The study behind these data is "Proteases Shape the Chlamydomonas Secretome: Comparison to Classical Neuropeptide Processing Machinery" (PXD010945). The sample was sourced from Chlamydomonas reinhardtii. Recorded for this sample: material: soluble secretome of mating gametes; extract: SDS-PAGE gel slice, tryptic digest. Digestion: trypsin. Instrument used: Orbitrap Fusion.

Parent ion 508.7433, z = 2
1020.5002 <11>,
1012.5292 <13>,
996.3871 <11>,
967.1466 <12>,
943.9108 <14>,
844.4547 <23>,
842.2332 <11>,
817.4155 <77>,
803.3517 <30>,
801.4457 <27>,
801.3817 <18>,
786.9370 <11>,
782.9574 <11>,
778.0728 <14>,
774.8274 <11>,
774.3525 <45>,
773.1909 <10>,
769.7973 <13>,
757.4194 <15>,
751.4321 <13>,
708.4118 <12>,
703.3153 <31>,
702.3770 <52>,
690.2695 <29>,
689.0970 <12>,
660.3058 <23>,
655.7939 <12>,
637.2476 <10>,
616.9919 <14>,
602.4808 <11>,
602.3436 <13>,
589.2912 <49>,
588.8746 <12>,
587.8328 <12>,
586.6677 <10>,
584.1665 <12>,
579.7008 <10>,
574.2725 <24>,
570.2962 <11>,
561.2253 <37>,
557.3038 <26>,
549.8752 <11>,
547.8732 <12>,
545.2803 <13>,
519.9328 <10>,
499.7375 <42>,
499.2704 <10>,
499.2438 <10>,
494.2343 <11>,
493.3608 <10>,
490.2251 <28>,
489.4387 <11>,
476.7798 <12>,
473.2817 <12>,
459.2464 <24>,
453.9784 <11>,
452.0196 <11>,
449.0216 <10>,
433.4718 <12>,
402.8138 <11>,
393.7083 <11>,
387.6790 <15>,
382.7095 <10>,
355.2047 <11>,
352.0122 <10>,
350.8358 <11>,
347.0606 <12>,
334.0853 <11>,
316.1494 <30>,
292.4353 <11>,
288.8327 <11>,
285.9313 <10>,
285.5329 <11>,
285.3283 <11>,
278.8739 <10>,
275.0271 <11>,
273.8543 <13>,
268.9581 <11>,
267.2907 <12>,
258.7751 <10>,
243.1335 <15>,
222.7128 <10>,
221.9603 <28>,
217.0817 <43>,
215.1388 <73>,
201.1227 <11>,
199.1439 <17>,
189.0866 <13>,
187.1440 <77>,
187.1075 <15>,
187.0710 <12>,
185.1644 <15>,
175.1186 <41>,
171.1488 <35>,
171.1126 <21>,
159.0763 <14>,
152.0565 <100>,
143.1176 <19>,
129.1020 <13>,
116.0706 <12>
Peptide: ELAEDFHR, 98%
PTMs: none; Monoisotopic mass: 1015.4723 Da; Precursor mass error: -0.3 ppm; Intensity explained: 16%; Backbone bonds with an ion: 5 of 7; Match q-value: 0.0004; Protein match: ubiquitinyl hydrolase 1 (CHLRE_07g336200v5, A0A2K3DKA3); Protein positions: 1260-1267; Taxon: Chlamydomonas reinhardtii; Neutral mass: 1015.472 Da; Stretches of unproven order: E1-L2, F6-H7
Assigned peaks:
175.1186: y1
215.1388: a2
243.1335: b2
387.6790: y6^2
459.2464: y3
499.7375: precursor-18^2
574.2725: y4
703.3153: y5
774.3525: y6